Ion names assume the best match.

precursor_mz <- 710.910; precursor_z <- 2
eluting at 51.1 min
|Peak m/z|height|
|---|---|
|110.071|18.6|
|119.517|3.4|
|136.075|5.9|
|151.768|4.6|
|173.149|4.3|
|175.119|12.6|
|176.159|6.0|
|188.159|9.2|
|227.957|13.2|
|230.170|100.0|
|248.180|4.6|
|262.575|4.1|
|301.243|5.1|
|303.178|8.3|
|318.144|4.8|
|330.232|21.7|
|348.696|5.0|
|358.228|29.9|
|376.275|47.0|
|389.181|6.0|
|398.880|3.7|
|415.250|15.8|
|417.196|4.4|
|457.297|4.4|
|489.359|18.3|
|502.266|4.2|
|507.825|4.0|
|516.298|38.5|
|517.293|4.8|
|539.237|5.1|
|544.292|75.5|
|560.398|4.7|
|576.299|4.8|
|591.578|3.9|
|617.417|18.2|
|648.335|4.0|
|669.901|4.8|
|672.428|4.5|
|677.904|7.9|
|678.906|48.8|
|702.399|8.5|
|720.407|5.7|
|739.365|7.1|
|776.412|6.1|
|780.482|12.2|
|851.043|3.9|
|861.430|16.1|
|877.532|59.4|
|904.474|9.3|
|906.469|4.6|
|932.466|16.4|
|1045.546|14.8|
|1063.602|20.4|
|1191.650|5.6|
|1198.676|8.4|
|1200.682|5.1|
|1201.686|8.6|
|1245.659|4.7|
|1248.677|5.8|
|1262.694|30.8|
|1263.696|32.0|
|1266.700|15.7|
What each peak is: 230.170 [tag ion] | 544.292 [b(3)] | 877.532 [y(6)] | 376.275 [y(1)] | 516.298 [a(3)] | 358.228 [b(1)] | 330.232 [a(1)] | 1063.602 [y(8)] | 489.359 [y(2)] | 617.417 [y(4)] | 932.466 [b(7)] | 861.430 [b(6)] | 415.250 [b(2)] | 1045.546 [b(8)] | 780.482 [y(5)] | 904.474 [a(7)] | 702.399 [prec-17^2] | 389.181 [int(PYGA)] | 136.075 [immonium Y] | 318.144 [int(PYG)] | 560.398 [y(3)] | 502.266 [int(PYGAL)]
Hits:
* (tmt)-QGEPYGALK(tmt), strong, 90%
Modified residues: a TMT 6/10/11-plex tag on the N-terminus and a TMT 6/10/11-plex tag on K9
Chemical formula: C59[13C]8H107N13[15N]2O18
Calculated monoisotopic mass: 1419.8128 Da
Cleavages seen: 8 of 8
Measured neutral mass: 1419.805 Da
Order not fixed by the main ion series: none

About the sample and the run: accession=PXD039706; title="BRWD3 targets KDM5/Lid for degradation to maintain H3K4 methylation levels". The sample was taken from Drosophila melanogaster. The protease used was trypsin. Measured on Orbitrap Fusion (HCD).